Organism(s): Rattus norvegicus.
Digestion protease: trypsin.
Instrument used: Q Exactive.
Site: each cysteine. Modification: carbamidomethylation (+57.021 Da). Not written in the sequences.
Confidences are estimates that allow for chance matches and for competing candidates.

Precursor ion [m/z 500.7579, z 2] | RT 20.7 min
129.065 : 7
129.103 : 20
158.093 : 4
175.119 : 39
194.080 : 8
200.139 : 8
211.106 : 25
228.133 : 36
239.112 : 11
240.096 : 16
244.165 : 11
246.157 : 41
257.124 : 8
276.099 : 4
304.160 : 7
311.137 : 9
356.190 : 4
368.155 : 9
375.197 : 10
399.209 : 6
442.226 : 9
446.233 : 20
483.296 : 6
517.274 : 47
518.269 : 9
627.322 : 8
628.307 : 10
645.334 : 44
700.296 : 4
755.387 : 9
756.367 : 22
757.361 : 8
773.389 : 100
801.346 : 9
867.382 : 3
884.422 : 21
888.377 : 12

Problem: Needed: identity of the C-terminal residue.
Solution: Arginine, R.

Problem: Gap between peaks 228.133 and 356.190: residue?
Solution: A difference of 128.057 is observed; it matches glutamine (Q), residue mass 128.059.

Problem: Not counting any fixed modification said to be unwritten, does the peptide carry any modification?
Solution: No modifications to list.

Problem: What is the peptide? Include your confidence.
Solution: VQQQAAEAR
Probability correct: 90%

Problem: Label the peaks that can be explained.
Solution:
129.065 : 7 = unknown
129.103 : 20 = unknown
158.093 : 4 = y1-NH3
175.119 : 39 = y1
194.080 : 8 = unknown
200.139 : 8 = a2
211.106 : 25 = b2-NH3
228.133 : 36 = b2
239.112 : 11 = unknown
240.096 : 16 = unknown
244.165 : 11 = unknown
246.157 : 41 = y2
257.124 : 8 = QQ internal
276.099 : 4 = unknown
304.160 : 7 = unknown
311.137 : 9 = unknown
356.190 : 4 = b3
368.155 : 9 = unknown
375.197 : 10 = y3
399.209 : 6 = unknown
442.226 : 9 = y8-H2O++
446.233 : 20 = y4
483.296 : 6 = unknown
517.274 : 47 = y5
518.269 : 9 = unknown
627.322 : 8 = y6-H2O
628.307 : 10 = y6-NH3
645.334 : 44 = y6
700.296 : 4 = unknown
755.387 : 9 = y7-H2O
756.367 : 22 = y7-NH3
757.361 : 8 = unknown
773.389 : 100 = y7
801.346 : 9 = unknown
867.382 : 3 = unknown
884.422 : 21 = y8-NH3
888.377 : 12 = unknown

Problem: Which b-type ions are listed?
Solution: b2 and b3.

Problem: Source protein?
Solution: Large ribosomal subunit protein mL64 (Gadd45gip1, Q5XJW2), residues 105 to 113.

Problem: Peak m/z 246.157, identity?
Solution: The peak at m/z 246.157 is the ion y2, which here means the last 2 residues (AR), charge 1+.